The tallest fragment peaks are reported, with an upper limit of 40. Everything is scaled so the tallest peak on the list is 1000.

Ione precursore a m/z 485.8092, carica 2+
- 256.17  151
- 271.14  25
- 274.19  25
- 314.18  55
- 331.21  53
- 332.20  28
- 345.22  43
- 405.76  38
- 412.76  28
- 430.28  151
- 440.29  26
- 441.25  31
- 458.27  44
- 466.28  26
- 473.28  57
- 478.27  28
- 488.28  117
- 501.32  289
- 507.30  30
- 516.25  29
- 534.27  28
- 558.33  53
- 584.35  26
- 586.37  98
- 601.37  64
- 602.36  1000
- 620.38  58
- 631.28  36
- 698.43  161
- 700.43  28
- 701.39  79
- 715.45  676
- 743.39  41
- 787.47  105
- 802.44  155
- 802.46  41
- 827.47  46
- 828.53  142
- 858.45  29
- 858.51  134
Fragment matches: 602.36 = y6; 715.45 = y7; 501.32 = y5; 698.43 = y7-NH3; 430.28 = y4; 256.17 = b3; 828.53 = y8; 314.18 = y3-NH3; 331.21 = y3; 405.76 = y8-H2O^2+; 584.35 = y6-H2O; 274.19 = y2
Ranked matches:
* AALITAVGVR, 99%
PTMs: none
Mass error: +6.9 ppm
Intensity explained: 65%
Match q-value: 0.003
Taxon: Homo sapiens
Measured neutral mass: 969.604 Da
Specificity: one end was not made by the enzyme

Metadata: The sample material stems from Homo sapiens. The peptides come from proteins digested with trypsin. Measured on timsTOF Pro.